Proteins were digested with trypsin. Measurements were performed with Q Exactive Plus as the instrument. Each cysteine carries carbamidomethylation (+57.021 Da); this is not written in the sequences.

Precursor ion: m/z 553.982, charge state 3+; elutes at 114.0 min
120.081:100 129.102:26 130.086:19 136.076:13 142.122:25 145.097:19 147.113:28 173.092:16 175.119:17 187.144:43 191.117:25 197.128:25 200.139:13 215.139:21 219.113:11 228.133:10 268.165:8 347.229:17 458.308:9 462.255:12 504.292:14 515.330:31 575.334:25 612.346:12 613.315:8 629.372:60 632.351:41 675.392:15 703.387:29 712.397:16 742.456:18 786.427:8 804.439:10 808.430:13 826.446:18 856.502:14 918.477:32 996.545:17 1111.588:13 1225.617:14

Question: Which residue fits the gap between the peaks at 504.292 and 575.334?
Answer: Gap 71.042: alanine (A), residue mass 71.037.

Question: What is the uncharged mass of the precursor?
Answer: Take the m/z, subtract 1.00728, multiply what remains by 3, and you get 1658.924 Da.

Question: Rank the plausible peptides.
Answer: RFSLAGATNLNGGLLR
Estimated probability: 99%

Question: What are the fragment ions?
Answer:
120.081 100 Imm-F
129.102 26 ?
130.086 19 ?
136.076 13 ?
142.122 25 ?
145.097 19 int AT-CO
147.113 28 ?
173.092 16 int AT
175.119 17 y1
187.144 43 ?
191.117 25 ?
197.128 25 ?
200.139 13 int NL-CO
215.139 21 ?
219.113 11 ?
228.133 10 int NL
268.165 8 ?
347.229 17 ?
458.308 9 y4
462.255 12 ?
504.292 14 b4
515.330 31 y5
575.334 25 b5
612.346 12 y6-NH3
613.315 8 ?
629.372 60 y6
632.351 41 b6
675.392 15 a7
703.387 29 b7
712.397 16 ?
742.456 18 y7
786.427 8 b8-H2O
804.439 10 b8
808.430 13 ?
826.446 18 ?
856.502 14 y8
918.477 32 b9
996.545 17 ?
1111.588 13 ?
1225.617 14 ?

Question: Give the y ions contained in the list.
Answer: y1, y4, y5, y6, y7 and y8.